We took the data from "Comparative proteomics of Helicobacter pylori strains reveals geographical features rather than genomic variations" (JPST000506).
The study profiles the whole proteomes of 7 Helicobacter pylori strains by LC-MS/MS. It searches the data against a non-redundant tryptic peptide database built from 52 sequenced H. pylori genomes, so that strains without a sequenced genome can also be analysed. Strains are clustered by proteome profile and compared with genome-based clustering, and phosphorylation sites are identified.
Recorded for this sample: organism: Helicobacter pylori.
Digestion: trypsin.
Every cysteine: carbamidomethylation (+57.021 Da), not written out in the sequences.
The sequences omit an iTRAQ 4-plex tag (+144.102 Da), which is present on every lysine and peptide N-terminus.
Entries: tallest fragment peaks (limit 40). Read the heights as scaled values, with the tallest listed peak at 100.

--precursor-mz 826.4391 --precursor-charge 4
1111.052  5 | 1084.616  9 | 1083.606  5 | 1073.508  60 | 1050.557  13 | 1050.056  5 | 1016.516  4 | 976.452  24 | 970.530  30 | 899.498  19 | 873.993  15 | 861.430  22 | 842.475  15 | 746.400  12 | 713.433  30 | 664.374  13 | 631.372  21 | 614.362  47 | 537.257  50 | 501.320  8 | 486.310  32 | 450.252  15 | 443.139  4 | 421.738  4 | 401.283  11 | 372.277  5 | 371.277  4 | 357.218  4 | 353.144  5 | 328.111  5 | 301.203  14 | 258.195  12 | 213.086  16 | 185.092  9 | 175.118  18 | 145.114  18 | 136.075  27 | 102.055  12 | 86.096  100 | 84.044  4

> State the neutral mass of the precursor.
By the relation M = (m/z − 1.00728) × 4, M is 3301.727 Da.

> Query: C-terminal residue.
R, arginine.

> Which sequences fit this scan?
LIDQVEGALYEVKPDASIPDDDTELLR (prob. 0.99)

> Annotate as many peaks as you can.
{"imm(E-H2O)": 84.044, "imm(L/I)": 86.096, "imm(E)": 102.055, "imm(Y)": 136.075, "y1": 175.118, "internal PD-CO": 185.092, "internal PD": 213.086, "b1": 258.195, "internal PDD": 328.111, "b2": 371.277, "y3": 401.283, "internal PDDD": 443.139, "b3": 486.310, "y9++": 537.257, "b4": 614.362, "y5": 631.372, "internal YEVK": 664.374, "b5": 713.433, "y6": 746.400, "b6": 842.475, "y7": 861.430, "b13++": 873.993, "b7": 899.498, "b8": 970.530, "y8": 976.452, "b17-H2O++": 1050.056, "b17-NH3++": 1050.557, "y9": 1073.508, "b9": 1083.606}

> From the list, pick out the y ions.
y1, y3, y5, y6, y7, y8 and y9.

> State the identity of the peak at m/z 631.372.
Assignment for m/z 631.372: y5, i.e. the last 5 residues (TELLR), charge 1+.

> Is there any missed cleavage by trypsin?
None.